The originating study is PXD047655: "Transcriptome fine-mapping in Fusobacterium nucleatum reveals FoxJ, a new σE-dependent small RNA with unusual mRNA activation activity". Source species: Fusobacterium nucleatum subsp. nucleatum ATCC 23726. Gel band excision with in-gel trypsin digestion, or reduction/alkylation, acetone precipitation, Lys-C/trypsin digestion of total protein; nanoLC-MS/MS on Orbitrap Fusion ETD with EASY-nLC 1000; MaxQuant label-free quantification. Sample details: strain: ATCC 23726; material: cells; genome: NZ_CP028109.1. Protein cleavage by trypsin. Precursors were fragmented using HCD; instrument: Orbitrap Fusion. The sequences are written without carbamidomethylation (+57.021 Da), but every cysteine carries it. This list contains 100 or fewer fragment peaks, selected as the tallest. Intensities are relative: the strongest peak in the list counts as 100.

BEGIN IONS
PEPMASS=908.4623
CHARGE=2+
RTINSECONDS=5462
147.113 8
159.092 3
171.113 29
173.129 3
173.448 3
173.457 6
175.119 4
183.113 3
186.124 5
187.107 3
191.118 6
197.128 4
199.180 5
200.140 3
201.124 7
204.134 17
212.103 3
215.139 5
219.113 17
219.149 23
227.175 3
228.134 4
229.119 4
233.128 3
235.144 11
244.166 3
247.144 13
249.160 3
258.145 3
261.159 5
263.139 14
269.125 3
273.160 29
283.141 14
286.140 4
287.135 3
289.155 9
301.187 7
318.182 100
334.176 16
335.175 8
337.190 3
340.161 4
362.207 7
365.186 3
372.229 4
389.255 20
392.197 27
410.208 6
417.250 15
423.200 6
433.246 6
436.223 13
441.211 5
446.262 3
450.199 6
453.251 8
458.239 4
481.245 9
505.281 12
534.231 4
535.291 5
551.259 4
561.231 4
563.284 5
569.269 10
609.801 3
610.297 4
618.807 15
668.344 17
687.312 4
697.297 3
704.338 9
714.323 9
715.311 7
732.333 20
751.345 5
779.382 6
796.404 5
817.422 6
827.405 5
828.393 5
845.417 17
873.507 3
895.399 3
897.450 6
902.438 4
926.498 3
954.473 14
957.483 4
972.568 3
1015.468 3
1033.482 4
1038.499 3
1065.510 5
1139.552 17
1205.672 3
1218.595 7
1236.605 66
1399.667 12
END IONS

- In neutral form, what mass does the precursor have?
  Taking the proton mass 1.00728 off the m/z and then multiplying by 2 gives 1814.910 Da.

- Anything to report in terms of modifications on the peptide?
  No, none to report.

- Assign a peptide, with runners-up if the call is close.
  1. VAFVYPGQGTQYIGMGK: high, 99%

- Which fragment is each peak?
  y1 (147.113) | y2 (204.134) | y3 (335.175) | y4 (392.197) | y5 (505.281) | y6 (668.344) | y7 (796.404) | y8 (897.450) | y9 (954.473) | y11 (1139.552) | y12 (1236.605) | y12^2 (618.807) | y13 (1399.667) | b2 (171.113) | b3 (318.182) | b4 (417.250) | y2-H2O (186.124) | y2-NH3 (187.107) | y7-NH3 (779.382) | y10-NH3 (1065.510) | y12-H2O (1218.595) | y12-H2O^2 (609.801) | y12-NH3^2 (610.297) | b8-NH3 (845.417) | b9-NH3 (902.438) | a4 (389.255) | int AF-CO (191.118) | int AF (219.113) | int FV-CO (219.149) | int VY-CO (235.144) | int FV (247.144) | int VY (263.139) | int QGT-H2O (269.125) | int PGQ (283.141) | int QGT (287.135) | int YIG (334.176) | int PGQG (340.161) | int FVY (410.208) | int PGQGT (441.211) | int GTQY (450.199) | int AFVY (481.245) | int PGQGTQ (569.269)